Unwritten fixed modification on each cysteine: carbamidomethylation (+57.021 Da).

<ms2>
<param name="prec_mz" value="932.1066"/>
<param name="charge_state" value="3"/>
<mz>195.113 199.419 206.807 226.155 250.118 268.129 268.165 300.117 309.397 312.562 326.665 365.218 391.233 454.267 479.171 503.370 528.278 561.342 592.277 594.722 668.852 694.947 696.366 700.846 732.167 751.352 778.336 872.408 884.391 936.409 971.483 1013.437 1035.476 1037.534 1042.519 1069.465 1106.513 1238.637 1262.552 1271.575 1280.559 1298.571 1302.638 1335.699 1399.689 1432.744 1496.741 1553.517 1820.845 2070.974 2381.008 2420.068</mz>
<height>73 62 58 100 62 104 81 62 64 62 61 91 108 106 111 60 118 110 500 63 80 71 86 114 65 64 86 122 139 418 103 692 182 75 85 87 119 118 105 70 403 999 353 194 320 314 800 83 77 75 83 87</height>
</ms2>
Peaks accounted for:
592.277: y6
778.336: y8
936.409: y10
1035.476: y11
1106.513: y12
1302.638: y14
1399.689: y15
1496.741: y16
884.391: b9
1013.437: b10
1298.571: b13
528.278: y6-CH4SO
872.408: y10-CH4SO
971.483: y11-CH4SO
1042.519: y12-CH4SO
1238.637: y14-CH4SO
1432.744: y16-CH4SO
1280.559: b13-H2O
195.113: internal-PP
226.155: internal-PK
268.165: internal-PVA
365.218: internal-PPVA
391.233: internal-PPPV
561.342: internal-PPPVAV
Proposed peptides:
1) AGGPKPCSEEPSTPPPVAVGTGEPGGSM[Oxidation]K (85%)
2) none of these (15%)
Monoisotopic mass: 2793.2949 Da; Precursor error: +1.1 ppm; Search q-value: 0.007; Precursor neutral mass: 2793.298 Da; Residues the ladder does not order: A1-E9, P11-T13, P16-V17, G20-T21, G22-E23, P24-K29

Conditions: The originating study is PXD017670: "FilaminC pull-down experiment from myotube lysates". The sample: organism: Mus musculus; strain: C2 myotubes; material: myotube lysate pull-down eluate (gel band). Proteolysis: trypsin. Acquired on Q Exactive. Fragment peaks have been charge-reduced to 1+ wherever their charge could be determined.